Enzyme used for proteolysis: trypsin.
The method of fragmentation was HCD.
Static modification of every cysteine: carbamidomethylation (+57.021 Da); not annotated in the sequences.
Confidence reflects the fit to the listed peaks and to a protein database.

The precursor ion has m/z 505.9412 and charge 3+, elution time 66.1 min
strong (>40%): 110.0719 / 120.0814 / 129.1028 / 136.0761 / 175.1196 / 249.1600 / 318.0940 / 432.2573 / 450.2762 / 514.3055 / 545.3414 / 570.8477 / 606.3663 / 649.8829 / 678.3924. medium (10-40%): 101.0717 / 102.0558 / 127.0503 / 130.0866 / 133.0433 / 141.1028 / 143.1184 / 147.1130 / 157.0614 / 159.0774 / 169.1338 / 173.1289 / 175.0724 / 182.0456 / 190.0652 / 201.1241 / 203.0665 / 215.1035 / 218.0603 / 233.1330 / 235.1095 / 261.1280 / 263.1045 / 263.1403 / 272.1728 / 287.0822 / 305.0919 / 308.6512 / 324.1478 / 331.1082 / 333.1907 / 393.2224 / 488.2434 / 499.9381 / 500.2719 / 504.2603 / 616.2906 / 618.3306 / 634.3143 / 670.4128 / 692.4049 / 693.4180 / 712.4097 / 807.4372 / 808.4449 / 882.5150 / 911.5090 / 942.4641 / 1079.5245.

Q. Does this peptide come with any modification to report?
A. Nope.

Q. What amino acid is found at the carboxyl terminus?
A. Arginine, symbol R.

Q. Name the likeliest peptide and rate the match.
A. CGSALQGISTLRPR
P(correct): 0.99

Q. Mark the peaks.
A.
ion	m/z
imm Q	101.0717
a1	133.0433
y1	175.1196
a2	190.0652
b2	218.0603
y2	272.1728
b3-H2O	287.0822
b3	305.0919
y8++	450.2762
precursor-H2O+++	499.9381
precursor-H2O+++ 13C	500.2719
y9++	514.3055
y10++	570.8477
y11++	606.3663
y12++	649.8829
y13++	678.3924
y6-NH3	712.4097
y8-NH3	882.5150